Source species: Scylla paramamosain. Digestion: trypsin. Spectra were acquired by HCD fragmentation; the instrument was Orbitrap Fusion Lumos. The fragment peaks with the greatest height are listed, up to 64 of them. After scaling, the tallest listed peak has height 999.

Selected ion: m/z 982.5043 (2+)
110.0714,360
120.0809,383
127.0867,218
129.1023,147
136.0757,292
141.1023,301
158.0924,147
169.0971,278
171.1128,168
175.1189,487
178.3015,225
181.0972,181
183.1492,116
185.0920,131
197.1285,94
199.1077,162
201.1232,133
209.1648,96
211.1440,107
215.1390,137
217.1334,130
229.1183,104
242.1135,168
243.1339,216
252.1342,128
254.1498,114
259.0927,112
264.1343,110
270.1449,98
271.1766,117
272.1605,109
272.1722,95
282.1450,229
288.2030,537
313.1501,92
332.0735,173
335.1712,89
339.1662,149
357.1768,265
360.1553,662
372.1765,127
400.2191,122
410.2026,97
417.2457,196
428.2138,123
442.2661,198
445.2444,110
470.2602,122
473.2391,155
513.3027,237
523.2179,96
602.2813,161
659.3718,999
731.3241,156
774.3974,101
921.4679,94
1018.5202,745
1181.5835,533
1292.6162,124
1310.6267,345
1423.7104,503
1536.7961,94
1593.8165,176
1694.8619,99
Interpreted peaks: y1 +R 175.1189; y2 +I 288.2030; y3 +E 417.2457; y5 +LE 659.3718; y6 +D 774.3974; y7 +F 921.4679; y8 +P 1018.5202; y9 +Y 1181.5835; y10 +E 1310.6267; y11 +I 1423.7104; y12 +I 1536.7961; y13 +G 1593.8165; y14 +T 1694.8619; b2 +AP 169.0971; b3 +T 270.1449; b5 +TG 428.2138; y1-NH3 158.0924; y2-NH3 271.1766; y3-NH3 400.2191; y10-H2O 1292.6162; b3-H2O 252.1342; b5-H2O 410.2026; a2 141.1023; int(GI) 171.1128; int(PT-H2O) 181.0972; int(PT) 199.1077; int(DL-CO) 201.1232; int(IE-CO) 215.1390; int(DL) 229.1183; int(IE) 243.1339; int(TGI-H2O) 254.1498; int(EE) 259.0927; int(TGI) 272.1605; int(PTTG) 357.1768; int(PFD) 360.1553; int(LEE) 372.1765; int(PTTGI) 470.2602; int(PFDL) 473.2391; int(YPFD) 523.2179; int(PFDLE) 602.2813; int(PFDLEE) 731.3241; imm F 120.0809; imm Y 136.0757
Assignment: APTTGIIEYPFDLEEIR
Match confidence: very strong
Elemental formula: C90H138N20O29; Theoretical neutral mass: 1962.9939 Da; Precursor mass error: +0.1 ppm; Explained intensity: 76%; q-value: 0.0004; Measured neutral mass: 1962.994 Da; Order not fixed by the main ion series: A1-P2, L13-E14